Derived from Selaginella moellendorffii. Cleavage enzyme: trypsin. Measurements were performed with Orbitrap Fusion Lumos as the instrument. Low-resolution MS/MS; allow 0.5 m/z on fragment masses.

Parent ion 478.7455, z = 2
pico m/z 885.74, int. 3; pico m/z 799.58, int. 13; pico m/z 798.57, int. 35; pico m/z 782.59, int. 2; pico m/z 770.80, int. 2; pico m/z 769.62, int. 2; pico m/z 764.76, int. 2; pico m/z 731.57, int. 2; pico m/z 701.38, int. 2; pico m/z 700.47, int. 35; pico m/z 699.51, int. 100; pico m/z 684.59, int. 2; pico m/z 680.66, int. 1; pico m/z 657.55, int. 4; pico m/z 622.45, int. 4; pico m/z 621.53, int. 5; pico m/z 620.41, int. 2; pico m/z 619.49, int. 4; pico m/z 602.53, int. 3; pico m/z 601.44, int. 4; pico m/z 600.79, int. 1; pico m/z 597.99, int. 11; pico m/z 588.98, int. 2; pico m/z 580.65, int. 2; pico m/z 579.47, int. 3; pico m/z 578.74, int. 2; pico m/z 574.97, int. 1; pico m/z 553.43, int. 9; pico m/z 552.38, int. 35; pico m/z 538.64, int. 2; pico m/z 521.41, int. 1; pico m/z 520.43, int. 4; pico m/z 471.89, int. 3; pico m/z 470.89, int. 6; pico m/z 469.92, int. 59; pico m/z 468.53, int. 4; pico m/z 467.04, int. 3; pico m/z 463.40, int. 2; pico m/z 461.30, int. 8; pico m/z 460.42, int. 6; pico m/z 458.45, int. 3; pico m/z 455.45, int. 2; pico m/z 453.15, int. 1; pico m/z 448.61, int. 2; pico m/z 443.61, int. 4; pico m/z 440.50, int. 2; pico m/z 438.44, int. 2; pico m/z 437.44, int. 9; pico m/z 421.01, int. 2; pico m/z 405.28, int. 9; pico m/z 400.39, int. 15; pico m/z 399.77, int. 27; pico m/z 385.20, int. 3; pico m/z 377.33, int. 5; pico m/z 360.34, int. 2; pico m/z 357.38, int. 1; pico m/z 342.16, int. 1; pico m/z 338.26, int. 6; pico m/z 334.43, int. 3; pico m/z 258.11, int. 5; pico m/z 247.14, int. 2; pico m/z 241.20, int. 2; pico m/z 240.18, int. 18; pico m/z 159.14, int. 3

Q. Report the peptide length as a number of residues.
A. A total of 8 residues.

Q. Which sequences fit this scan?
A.
1) ASVFDVYR	0.99

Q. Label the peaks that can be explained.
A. {"y2+": 338.26, "y3+": 437.44, "y4+": 552.38, "y5+": 699.51, "y6+": 798.57, "y6++": 399.77, "b2+": 159.14, "b4+": 405.28, "b5+": 520.43, "b6+": 619.49, "b7+": 782.59, "b3-H2O+": 240.18, "b6-H2O+": 601.44, "a4+": 377.33, "precursor-H2O++": 469.92, "y3+ M+1": 438.44, "b5+ M+1": 521.41, "y4+ M+1": 553.43, "b6+ M+1": 620.41, "y5+ M+1": 700.47, "y6+ M+1": 799.58}

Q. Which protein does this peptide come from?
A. Nicalin (SELMODRAFT_102752, D8RVM0), residues 28 to 35 (shared; other genes: 1).

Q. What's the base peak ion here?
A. The peak at m/z 699.51 is the ion y5+, which here means the last 5 residues (FDVYR), charge 1+.